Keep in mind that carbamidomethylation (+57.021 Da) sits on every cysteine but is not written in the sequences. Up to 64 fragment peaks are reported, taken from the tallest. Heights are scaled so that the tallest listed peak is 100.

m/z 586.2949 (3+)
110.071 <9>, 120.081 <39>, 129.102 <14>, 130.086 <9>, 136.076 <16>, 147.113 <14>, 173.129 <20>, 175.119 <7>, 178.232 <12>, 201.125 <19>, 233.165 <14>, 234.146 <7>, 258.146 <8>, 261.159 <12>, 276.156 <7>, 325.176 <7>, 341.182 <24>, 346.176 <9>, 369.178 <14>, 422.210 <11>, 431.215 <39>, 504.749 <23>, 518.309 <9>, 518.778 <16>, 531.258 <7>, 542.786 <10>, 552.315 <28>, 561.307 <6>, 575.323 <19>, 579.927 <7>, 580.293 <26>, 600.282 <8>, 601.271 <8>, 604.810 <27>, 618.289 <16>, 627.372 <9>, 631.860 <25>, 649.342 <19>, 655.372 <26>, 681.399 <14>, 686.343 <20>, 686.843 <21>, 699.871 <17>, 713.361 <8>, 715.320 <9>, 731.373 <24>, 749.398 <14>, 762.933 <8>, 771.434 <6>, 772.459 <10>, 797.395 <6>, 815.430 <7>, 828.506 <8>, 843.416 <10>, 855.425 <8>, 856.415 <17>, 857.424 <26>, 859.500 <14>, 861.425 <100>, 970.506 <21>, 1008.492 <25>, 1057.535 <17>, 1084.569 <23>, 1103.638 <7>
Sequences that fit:
#1 QGSLYSLFPDHHVEK: firm, 99%
Elemental formula: C80H117N21O24; Precursor mass error: +2.7 ppm; Bonds covered: 7 of 14; Precursor neutral mass: 1755.863 Da; Order taken from the database: Q1-L4, S6-L7, P9-D10, H11-V13
Peak annotations:
- 110.07: imm H
- 120.08: imm F
- 129.10: y1-H2O
- 130.09: y1-NH3
- 136.08: imm Y
- 147.11: y1
- 173.13: internal-SL-CO
- 201.13: internal-SL
- 233.17: internal-LF-CO
- 258.15: y2-H2O
- 261.16: internal-LF
- 276.16: y2
- 325.18: y5++
- 369.18: b4-NH3
- 422.21: y7-H2O++
- 431.22: y7++
- 504.75: y8++
- 531.26: b5-H2O
- 580.29: parent-H2O+++
- 604.81: y10++
- 618.29: b6-H2O
- 649.34: y5
- 686.34: y11++
- 686.84: y11++ M+1
- 715.32: internal-PDHHVE
- 731.37: b7-H2O
- 843.42: y7-H2O
- 861.43: y7
- 1008.49: y8

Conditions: The digesting enzyme was trypsin. Mass spectrometer Orbitrap Fusion Lumos, fragmentation HCD.